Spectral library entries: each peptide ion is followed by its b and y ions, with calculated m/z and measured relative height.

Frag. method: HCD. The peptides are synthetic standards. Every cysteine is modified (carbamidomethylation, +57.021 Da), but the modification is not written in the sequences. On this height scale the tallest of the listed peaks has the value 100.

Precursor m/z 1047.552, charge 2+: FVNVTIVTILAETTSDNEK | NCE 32
Ion at 147.113, int. 8 <y(1)>; Ion at 247.144, int. 38 <b(2)>; Ion at 276.155, int. 5 <y(2)>
Ion at 361.187, int. 100 <b(3)>; Ion at 390.198, int. 23 <y(3)>; Ion at 460.255, int. 30 <b(4)>
Ion at 505.225, int. 16 <y(4)>; Ion at 561.303, int. 21 <b(5)>; Ion at 592.257, int. 34 <y(5)>
Ion at 674.387, int. 17 <b(6)>; Ion at 693.305, int. 31 <y(6)>; Ion at 773.456, int. 14 <b(7)>
Ion at 794.353, int. 40 <y(7)>; Ion at 874.503, int. 5 <b(8)>; Ion at 923.395, int. 32 <y(8)>
Ion at 987.587, int. 3 <b(9)>; Ion at 994.432, int. 75 <y(9)>; Ion at 1107.516, int. 85 <y(10)>
Ion at 1220.600, int. 28 <y(11)>; Ion at 1321.648, int. 69 <y(12)>; Ion at 1420.717, int. 73 <y(13)>
Ion at 1533.801, int. 27 <y(14)>; Ion at 1634.848, int. 38 <y(15)>; Ion at 1733.917, int. 4 <y(16)>
Ion at 1847.960, int. 3 <y(17)>

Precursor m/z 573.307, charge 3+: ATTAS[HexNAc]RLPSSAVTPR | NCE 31
Ion at 173.092, int. 24 <b(2)>; Ion at 175.119, int. 3 <y(1)>; Ion at 272.172, int. 11 <y(2)>
Ion at 373.219, int. 9 <y(3)>; Ion at 407.725, int. 4 <y(8)^2+>; Ion at 472.288, int. 15 <y(4)>
Ion at 543.325, int. 9 <y(5)>; Ion at 588.299, int. 5 <b(10)^2+>; Ion at 630.357, int. 4 <y(6)>
Ion at 687.373, int. 36 <y(11)^2+>; Ion at 717.389, int. 2 <y(7)>; Ion at 722.891, int. 65 <y(12)^2+>
Ion at 773.415, int. 100 <y(13)^2+>; Ion at 814.442, int. 25 <y(8)>; Ion at 927.526, int. 11 <y(9)>

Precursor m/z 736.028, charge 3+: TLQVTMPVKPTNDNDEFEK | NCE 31
Ion at 147.113, int. 15 <y(1)>; Ion at 215.139, int. 48 <b(2)>; Ion at 276.155, int. 12 <y(2)>
Ion at 343.198, int. 55 <b(3)>; Ion at 423.224, int. 14 <y(3)>; Ion at 442.266, int. 8 <b(4)>
Ion at 543.314, int. 4 <b(5)>; Ion at 552.266, int. 14 <y(4)>; Ion at 604.757, int. 15 <y(10)^2+>
Ion at 667.293, int. 4 <y(5)>; Ion at 668.804, int. 41 <y(11)^2+>; Ion at 718.339, int. 4 <y(12)^2+>
Ion at 766.865, int. 86 <y(13)^2+>; Ion at 781.336, int. 12 <y(6)>; Ion at 832.385, int. 21 <y(14)^2+>
Ion at 882.909, int. 35 <y(15)^2+>; Ion at 896.363, int. 5 <y(7)>; Ion at 932.443, int. 30 <y(16)^2+>
Ion at 996.473, int. 19 <y(17)^2+>; Ion at 1010.406, int. 7 <y(8)>; Ion at 1111.454, int. 8 <y(9)>
Ion at 1208.507, int. 100 <y(10)>; Ion at 1336.602, int. 13 <y(11)>; Ion at 1435.670, int. 3 <y(12)>
Ion at 1532.723, int. 14 <y(13)>

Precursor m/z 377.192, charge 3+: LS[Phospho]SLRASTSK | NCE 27
Ion at 147.113, int. 61 <y(1)>; Ion at 234.145, int. 41 <y(2)>; Ion at 281.090, int. 8 <b(2)>
Ion at 319.157, int. 2 <b(5)^2+>; Ion at 325.185, int. 11 <y(6)^2+>; Ion at 335.193, int. 10 <y(3)>
Ion at 381.727, int. 31 <y(7)^2+>; Ion at 422.225, int. 9 <y(4)>; Ion at 425.243, int. 100 <y(8)^2+>
Ion at 493.262, int. 14 <y(5)>; Ion at 508.742, int. 53 <y(9)^2+>; Ion at 649.363, int. 7 <y(6)>
Ion at 762.447, int. 3 <y(7)>

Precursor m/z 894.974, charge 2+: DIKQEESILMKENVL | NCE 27
Ion at 132.102, int. 7 <y(1)>; Ion at 229.118, int. 15 <b(2)>; Ion at 231.170, int. 9 <y(2)>
Ion at 357.213, int. 11 <b(3)>; Ion at 485.272, int. 18 <b(4)>; Ion at 602.351, int. 29 <y(5)>
Ion at 614.314, int. 23 <b(5)>; Ion at 722.871, int. 23 <b(12)^2+>; Ion at 733.391, int. 24 <y(6)>
Ion at 743.357, int. 15 <b(6)>; Ion at 779.893, int. 52 <b(13)^2+>; Ion at 780.919, int. 69 <y(13)^2+>
Ion at 829.427, int. 100 <b(14)^2+>; Ion at 830.389, int. 23 <b(7)>; Ion at 837.461, int. 47 <y(14)^2+>
Ion at 846.475, int. 30 <y(7)>; Ion at 943.473, int. 20 <b(8)>; Ion at 1046.591, int. 24 <y(9)>
Ion at 1056.557, int. 26 <b(9)>; Ion at 1187.598, int. 20 <b(10)>; Ion at 1304.677, int. 12 <y(11)>
Ion at 1432.735, int. 15 <y(12)>

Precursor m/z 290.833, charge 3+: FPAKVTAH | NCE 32
Ion at 156.077, int. 100 <y(1)>; Ion at 227.114, int. 27 <y(2)>; Ion at 245.128, int. 1 <b(2)>
Ion at 278.166, int. 4 <y(5)^2+>; Ion at 313.685, int. 2 <y(6)^2+>; Ion at 328.162, int. 27 <y(3)>
Ion at 362.211, int. 3 <y(7)^2+>; Ion at 427.230, int. 20 <y(4)>; Ion at 555.325, int. 8 <y(5)>
Ion at 626.362, int. 9 <y(6)>

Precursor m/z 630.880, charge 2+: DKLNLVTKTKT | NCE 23
Ion at 120.066, int. 2 <y(1)>; Ion at 244.129, int. 8 <b(2)>; Ion at 248.160, int. 6 <y(2)>
Ion at 349.208, int. 5 <y(3)>; Ion at 357.213, int. 7 <b(3)>; Ion at 471.256, int. 16 <b(4)>
Ion at 477.303, int. 2 <y(4)>; Ion at 509.319, int. 2 <y(9)^2+>; Ion at 571.351, int. 100 <b(10)^2+>
Ion at 573.366, int. 17 <y(10)^2+>; Ion at 578.351, int. 9 <y(5)>; Ion at 584.340, int. 4 <b(5)>
Ion at 677.419, int. 8 <y(6)>; Ion at 683.409, int. 5 <b(6)>; Ion at 784.456, int. 3 <b(7)>
Ion at 790.503, int. 5 <y(7)>; Ion at 904.546, int. 10 <y(8)>; Ion at 912.551, int. 4 <b(8)>
Ion at 1013.599, int. 4 <b(9)>; Ion at 1017.630, int. 9 <y(9)>

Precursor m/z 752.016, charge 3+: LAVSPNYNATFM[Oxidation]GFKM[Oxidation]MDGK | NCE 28
Ion at 147.113, int. 2 <y(1)>; Ion at 185.128, int. 81 <b(2)>; Ion at 204.134, int. 19 <y(2)>
Ion at 284.197, int. 21 <b(3)>; Ion at 319.161, int. 2 <y(3)>; Ion at 371.229, int. 20 <b(4)>
Ion at 597.237, int. 3 <y(5)>; Ion at 662.790, int. 2 <y(11)^2+>; Ion at 698.309, int. 5 <y(12)^2+>
Ion at 725.332, int. 6 <y(6)>; Ion at 755.330, int. 8 <y(13)^2+>; Ion at 836.862, int. 13 <y(14)^2+>
Ion at 893.883, int. 12 <y(15)^2+>; Ion at 929.422, int. 7 <y(8)>; Ion at 942.410, int. 100 <y(16)^2+>
Ion at 985.926, int. 63 <y(17)^2+>; Ion at 1035.460, int. 29 <y(18)^2+>; Ion at 1070.979, int. 6 <y(19)^2+>
Ion at 1076.457, int. 5 <y(9)>; Ion at 1223.526, int. 6 <y(10)>; Ion at 1324.573, int. 2 <y(11)>
Ion at 1395.611, int. 2 <y(12)>

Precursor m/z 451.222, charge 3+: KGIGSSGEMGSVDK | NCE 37
Ion at 147.113, int. 45 <y(1)>; Ion at 186.124, int. 8 <b(2)>; Ion at 262.140, int. 86 <y(2)>
Ion at 299.208, int. 13 <b(3)>; Ion at 318.655, int. 2 <y(6)^2+>; Ion at 356.229, int. 12 <b(4)>
Ion at 361.208, int. 24 <y(3)>; Ion at 443.261, int. 12 <b(5)>; Ion at 448.240, int. 21 <y(4)>
Ion at 505.262, int. 100 <y(5)>; Ion at 530.293, int. 9 <b(6)>; Ion at 587.315, int. 28 <b(7)>
Ion at 603.277, int. 4 <b(13)^2+>; Ion at 636.302, int. 41 <y(6)>; Ion at 716.357, int. 49 <b(8)>

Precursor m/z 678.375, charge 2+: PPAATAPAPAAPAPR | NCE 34
Ion at 195.113, int. 7 <b(2)>; Ion at 266.150, int. 14 <b(3)>; Ion at 337.187, int. 22 <b(4)>
Ion at 340.198, int. 2 <y(7)^2+>; Ion at 424.243, int. 3 <y(9)^2+>; Ion at 438.235, int. 10 <b(5)>
Ion at 440.262, int. 6 <y(4)>; Ion at 509.272, int. 17 <b(6)>; Ion at 511.299, int. 4 <y(5)>
Ion at 629.849, int. 6 <y(14)^2+>; Ion at 677.362, int. 3 <b(8)>; Ion at 679.389, int. 79 <y(7)>
Ion at 750.426, int. 6 <y(8)>; Ion at 847.478, int. 100 <y(9)>; Ion at 916.489, int. 2 <b(11)>
Ion at 918.516, int. 25 <y(10)>; Ion at 1019.563, int. 17 <y(11)>; Ion at 1090.600, int. 11 <y(12)>
Ion at 1161.637, int. 12 <y(13)>; Ion at 1258.690, int. 9 <y(14)>

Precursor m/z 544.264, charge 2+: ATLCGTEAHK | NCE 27
Ion at 147.113, int. 13 <y(1)>; Ion at 173.092, int. 28 <b(2)>; Ion at 284.172, int. 9 <y(2)>
Ion at 286.176, int. 2 <b(3)>; Ion at 355.209, int. 6 <y(3)>; Ion at 401.679, int. 25 <y(7)^2+>
Ion at 446.207, int. 9 <b(4)>; Ion at 458.221, int. 100 <y(8)^2+>; Ion at 484.251, int. 7 <y(4)>
Ion at 503.228, int. 2 <b(5)>; Ion at 508.745, int. 28 <y(9)^2+>; Ion at 585.299, int. 7 <y(5)>
Ion at 642.321, int. 63 <y(6)>; Ion at 733.319, int. 2 <b(7)>; Ion at 802.351, int. 96 <y(7)>
Ion at 804.356, int. 2 <b(8)>; Ion at 915.435, int. 50 <y(8)>; Ion at 941.415, int. 11 <b(9)>

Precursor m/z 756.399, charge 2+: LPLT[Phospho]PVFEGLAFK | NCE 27
Ion at 147.113, int. 12 <y(1)>; Ion at 211.144, int. 26 <b(2)>; Ion at 294.181, int. 33 <y(2)>
Ion at 324.228, int. 13 <b(3)>; Ion at 365.218, int. 11 <y(3)>; Ion at 478.302, int. 4 <y(4)>
Ion at 504.282, int. 7 <y(9)^2+>; Ion at 505.242, int. 12 <b(4)>; Ion at 535.324, int. 9 <y(5)>
Ion at 664.366, int. 4 <y(6)>; Ion at 699.857, int. 100 <y(12)^2+>; Ion at 811.435, int. 14 <y(7)>
Ion at 910.503, int. 4 <y(8)>; Ion at 1007.556, int. 99 <y(9)>; Ion at 1034.496, int. 5 <b(9)>
Ion at 1147.580, int. 4 <b(10)>; Ion at 1188.570, int. 5 <y(10)>; Ion at 1218.617, int. 5 <b(11)>
Ion at 1301.654, int. 11 <y(11)>

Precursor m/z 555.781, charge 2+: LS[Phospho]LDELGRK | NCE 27
Ion at 147.113, int. 17 <y(1)>; Ion at 281.090, int. 16 <b(2)>; Ion at 301.685, int. 13 <y(5)^2+>
Ion at 359.198, int. 16 <y(6)^2+>; Ion at 360.235, int. 50 <y(3)>; Ion at 415.740, int. 50 <y(7)^2+>
Ion at 473.319, int. 50 <y(4)>; Ion at 499.239, int. 21 <y(8)^2+>; Ion at 602.362, int. 79 <y(5)>
Ion at 638.243, int. 6 <b(5)>; Ion at 717.389, int. 100 <y(6)>; Ion at 830.473, int. 35 <y(7)>